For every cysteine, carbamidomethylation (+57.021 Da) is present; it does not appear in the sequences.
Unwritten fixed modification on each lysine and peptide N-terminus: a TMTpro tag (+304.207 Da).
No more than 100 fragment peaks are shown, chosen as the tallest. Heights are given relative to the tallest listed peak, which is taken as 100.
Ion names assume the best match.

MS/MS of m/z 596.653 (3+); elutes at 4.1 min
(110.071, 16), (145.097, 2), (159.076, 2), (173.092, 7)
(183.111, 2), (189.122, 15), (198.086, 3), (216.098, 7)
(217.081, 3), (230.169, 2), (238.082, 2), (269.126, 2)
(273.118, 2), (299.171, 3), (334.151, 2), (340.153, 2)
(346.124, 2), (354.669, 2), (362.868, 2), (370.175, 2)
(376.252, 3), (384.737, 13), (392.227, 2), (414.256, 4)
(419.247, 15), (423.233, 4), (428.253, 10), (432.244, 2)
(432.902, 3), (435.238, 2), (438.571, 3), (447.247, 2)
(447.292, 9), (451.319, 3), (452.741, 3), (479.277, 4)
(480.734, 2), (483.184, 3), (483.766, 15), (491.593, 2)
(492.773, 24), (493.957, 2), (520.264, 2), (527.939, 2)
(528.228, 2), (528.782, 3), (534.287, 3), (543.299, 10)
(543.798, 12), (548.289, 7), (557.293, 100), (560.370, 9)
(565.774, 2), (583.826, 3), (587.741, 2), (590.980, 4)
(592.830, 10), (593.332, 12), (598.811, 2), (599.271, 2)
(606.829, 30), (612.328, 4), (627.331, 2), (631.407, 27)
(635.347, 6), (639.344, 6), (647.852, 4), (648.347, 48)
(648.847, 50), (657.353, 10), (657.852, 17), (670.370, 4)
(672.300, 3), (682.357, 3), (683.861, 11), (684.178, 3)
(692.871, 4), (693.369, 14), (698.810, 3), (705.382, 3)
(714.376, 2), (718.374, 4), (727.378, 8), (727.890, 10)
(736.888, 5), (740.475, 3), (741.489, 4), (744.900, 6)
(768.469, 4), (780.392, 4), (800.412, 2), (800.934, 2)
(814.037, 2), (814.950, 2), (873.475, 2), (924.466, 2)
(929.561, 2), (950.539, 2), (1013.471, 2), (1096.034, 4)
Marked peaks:
- 189.122: y_2
- 376.252: b_1
- 447.292: b_2
- 560.370: b_3
- 631.407: b_4
- 768.469: b_5
- 384.737: b_5²⁺
- 428.253: b_6²⁺
- 492.773: b_7²⁺
- 557.293: b_8²⁺
- 606.829: b_9²⁺
- 657.353: b_10²⁺
- 692.871: b_11²⁺
- 800.412: b_13²⁺
- 299.171: y_3-H2O
- 419.247: b_6-H2O²⁺
- 483.766: b_7-H2O²⁺
- 548.289: b_8-H2O²⁺
- 648.347: b_10-H2O²⁺
- 683.861: b_11-H2O²⁺
- 727.378: b_12-H2O²⁺
- 740.475: a_5
- 590.980: p-NH3³⁺
- 145.097: TA-CO internal
- 159.076: AS internal
- 173.092: TA internal
- 198.086: SQ-H2O internal
- 216.098: SQ internal
- 217.081: SE internal
- 346.124: SEE internal
- 483.184: HSEE internal
- 110.071: imm H
- 648.847: b_10-H2O²⁺ 13C
Rank 1: AALAHSEEVTASQVA
ID confidence: 99%
Alternatives: none
Modified residues: only the fixed ones; Formula: C70[13C]7H127N19[15N]2O27; Theoretical neutral mass: 1786.9386 Da; Bond coverage: 12 of 14; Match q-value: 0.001; Protein match: Plectin (PLEC, Q15149); Residues: 2744-2758; Taxon: Homo sapiens; Cleavage: one end was not made by the enzyme; Order not fixed by the main ion series: S12-Q13, V14-A15

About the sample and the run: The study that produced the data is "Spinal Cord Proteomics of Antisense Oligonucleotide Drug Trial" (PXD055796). Taxonomy: Homo sapiens. The sample: run type: fraction series; material: spinal cord tissue; extract: high-pH reversed-phase peptide fraction; fraction: 49. Proteolysis was carried out with trypsin. MS/MS on Orbitrap Astral, fragmentation by HCD.